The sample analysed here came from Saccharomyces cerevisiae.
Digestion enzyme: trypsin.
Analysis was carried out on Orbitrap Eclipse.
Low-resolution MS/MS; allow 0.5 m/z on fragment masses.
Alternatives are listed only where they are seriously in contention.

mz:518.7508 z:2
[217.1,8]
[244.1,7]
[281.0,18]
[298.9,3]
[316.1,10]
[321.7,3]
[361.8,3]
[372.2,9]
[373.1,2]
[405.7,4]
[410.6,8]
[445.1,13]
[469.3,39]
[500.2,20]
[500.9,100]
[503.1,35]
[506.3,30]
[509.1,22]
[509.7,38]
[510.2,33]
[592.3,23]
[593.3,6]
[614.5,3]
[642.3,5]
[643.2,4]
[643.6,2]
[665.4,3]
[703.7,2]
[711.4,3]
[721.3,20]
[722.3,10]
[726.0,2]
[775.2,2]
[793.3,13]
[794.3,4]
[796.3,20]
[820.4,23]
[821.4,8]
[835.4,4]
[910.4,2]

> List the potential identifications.
TDVEGYQPK
ID confidence: 0.99

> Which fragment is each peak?
217.1 b2, 244.1 y2, 316.1 b3, 372.2 y3, 373.1 y3 iso1, 410.6 y7^2+, 445.1 b4, 509.7 p-H2O^2+, 592.3 y5, 593.3 y5 iso1, 665.4 b6, 721.3 y6, 722.3 y6 iso1, 775.2 b7-H2O, 793.3 b7, 794.3 b7 iso1, 820.4 y7, 821.4 y7 iso1

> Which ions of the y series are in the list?
y2, y3, y5, y6 and y7.

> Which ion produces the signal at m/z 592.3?
m/z: 592.3 | Ion: y5 | Description: the last 5 residues (GYQPK), charge 1+